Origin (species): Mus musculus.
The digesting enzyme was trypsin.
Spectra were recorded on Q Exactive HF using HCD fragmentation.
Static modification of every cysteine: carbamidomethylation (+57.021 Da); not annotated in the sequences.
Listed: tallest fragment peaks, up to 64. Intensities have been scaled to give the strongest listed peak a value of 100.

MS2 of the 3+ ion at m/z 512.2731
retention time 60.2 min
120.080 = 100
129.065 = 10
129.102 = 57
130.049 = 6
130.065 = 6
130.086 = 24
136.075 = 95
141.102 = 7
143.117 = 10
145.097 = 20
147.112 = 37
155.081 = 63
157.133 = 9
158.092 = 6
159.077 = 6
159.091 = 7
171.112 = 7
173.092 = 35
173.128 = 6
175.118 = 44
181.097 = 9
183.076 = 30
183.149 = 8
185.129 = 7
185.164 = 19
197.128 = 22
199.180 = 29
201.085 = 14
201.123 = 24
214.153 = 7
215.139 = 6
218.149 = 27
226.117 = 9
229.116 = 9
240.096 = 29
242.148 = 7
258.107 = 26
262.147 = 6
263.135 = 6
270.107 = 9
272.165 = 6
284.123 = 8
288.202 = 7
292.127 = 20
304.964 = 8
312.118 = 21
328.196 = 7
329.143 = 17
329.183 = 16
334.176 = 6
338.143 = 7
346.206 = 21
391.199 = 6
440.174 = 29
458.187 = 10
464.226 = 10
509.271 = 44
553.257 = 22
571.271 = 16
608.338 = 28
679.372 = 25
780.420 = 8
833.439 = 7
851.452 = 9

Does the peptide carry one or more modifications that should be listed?
Nope.

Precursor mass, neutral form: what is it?
1533.797 Da, obtained as 3 × (m/z − 1.00728).

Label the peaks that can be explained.
129.102 y1-18; 130.086 y1-17; 136.075 immonium Y; 143.117 int. AV-28; 147.112 y1; 157.133 int. LA-28; 171.112 int. AV; 173.092 a2; 183.076 b2-18; 185.129 int. LA; 201.085 b2; 201.123 y2-17; 214.153 int. QI-28; 218.149 y2; 240.096 int. EQ-18; 242.148 int. QI; 258.107 int. EQ; 292.127 int. YQ; 312.118 b3-18; 328.196 y3-18; 329.143 int. AEQ; 329.183 y3-17; 334.176 int. AVY; 346.206 y3; 391.199 int. VYQ; 440.174 b4-18; 458.187 b4; 509.271 y4; 553.257 b5-18; 571.271 b5; 608.338 y5; 679.372 y6; 780.420 y7; 833.439 y8-18; 851.452 y8

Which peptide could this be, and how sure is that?
EAEQILATAVYQAK
Posterior probability: 0.99

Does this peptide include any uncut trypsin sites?
Zero missed sites.